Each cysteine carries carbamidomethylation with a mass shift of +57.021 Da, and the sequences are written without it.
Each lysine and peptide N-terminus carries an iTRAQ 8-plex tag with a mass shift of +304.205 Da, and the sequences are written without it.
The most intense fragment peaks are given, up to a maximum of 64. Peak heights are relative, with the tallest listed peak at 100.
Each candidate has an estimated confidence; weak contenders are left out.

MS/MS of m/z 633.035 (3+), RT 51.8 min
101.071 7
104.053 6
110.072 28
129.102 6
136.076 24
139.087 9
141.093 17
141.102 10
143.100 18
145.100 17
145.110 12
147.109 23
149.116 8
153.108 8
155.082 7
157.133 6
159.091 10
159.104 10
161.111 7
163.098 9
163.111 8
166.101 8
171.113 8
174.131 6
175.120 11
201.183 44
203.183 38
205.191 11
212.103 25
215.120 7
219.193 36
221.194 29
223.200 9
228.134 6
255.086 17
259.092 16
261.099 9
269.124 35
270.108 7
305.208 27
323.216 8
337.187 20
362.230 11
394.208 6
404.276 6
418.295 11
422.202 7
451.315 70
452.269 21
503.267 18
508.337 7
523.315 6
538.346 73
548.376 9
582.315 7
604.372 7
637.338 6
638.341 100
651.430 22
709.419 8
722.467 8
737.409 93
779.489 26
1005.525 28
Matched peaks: 451.315: y1 +K | 538.346: y2 +S | 651.430: y3 +L | 722.467: y4 +A | 779.489: y5 +G | 523.315: b2 +FA | 638.341: b3 +D | 737.409: b4 +V | 1005.525: b7 +PNG | 709.419: a4 | 228.134: internal-GLG | 269.124: internal-PNG | 305.208: tag ion
Peptide call: FADVPNGLGALSK (confidence 70%) / FADVPNGLGAISK (confidence 30%)
The sequence fits with Ile and with Leu.

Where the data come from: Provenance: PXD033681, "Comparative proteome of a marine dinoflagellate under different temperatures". The sample comes from Prorocentrum donghaiense. Sample conditions: material: cells; medium: K medium in filtered seawater (30 psu); itraq mix: 19, 22, 25 and 28 °C, two biological replicates each. The digesting enzyme was trypsin. Run on Q Exactive, fragmented with HCD.